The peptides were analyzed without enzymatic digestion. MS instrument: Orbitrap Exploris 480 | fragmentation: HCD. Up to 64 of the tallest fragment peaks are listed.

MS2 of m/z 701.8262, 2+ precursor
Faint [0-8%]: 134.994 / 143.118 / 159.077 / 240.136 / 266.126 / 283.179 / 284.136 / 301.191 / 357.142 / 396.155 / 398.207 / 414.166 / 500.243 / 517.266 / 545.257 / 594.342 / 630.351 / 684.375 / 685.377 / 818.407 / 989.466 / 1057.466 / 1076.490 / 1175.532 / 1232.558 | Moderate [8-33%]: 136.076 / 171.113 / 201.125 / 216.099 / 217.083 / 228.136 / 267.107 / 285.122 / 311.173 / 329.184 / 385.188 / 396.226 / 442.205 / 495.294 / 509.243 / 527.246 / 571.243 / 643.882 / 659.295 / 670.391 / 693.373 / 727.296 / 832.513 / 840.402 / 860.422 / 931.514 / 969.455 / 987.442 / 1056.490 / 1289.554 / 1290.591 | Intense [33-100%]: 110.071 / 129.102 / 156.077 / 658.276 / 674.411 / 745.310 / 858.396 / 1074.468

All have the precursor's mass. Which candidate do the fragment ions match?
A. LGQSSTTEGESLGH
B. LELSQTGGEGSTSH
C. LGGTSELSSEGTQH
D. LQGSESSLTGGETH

C, sequence LGGTSELSSEGTQH. Ion types: b and y; matched: 4 for A, 2 for B, 17 for C and 2 for D.

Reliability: near certain
Fragment ions:
* 110.071 = imm H
* 143.118 = a2
* 156.077 = y1
* 159.077 = GT internal
* 171.113 = b2
* 201.125 = LS internal
* 216.099 = GGT internal
* 217.083 = SE internal
* 228.136 = b3
* 266.126 = y2-H2O
* 267.107 = y2-NH3
* 284.136 = y2
* 311.173 = b4-H2O
* 329.184 = b4
* 385.188 = y3
* 398.207 = b5-H2O
* 442.205 = y4
* 517.266 = a6
* 527.246 = b6-H2O
* 545.257 = b6
* 571.243 = y5
* 658.276 = y6
* 727.296 = y7-H2O
* 745.310 = y7
* 858.396 = y8
* 987.442 = y9
* 1074.468 = y10
* 1175.532 = y11
* 1232.558 = y12
* 1289.554 = y13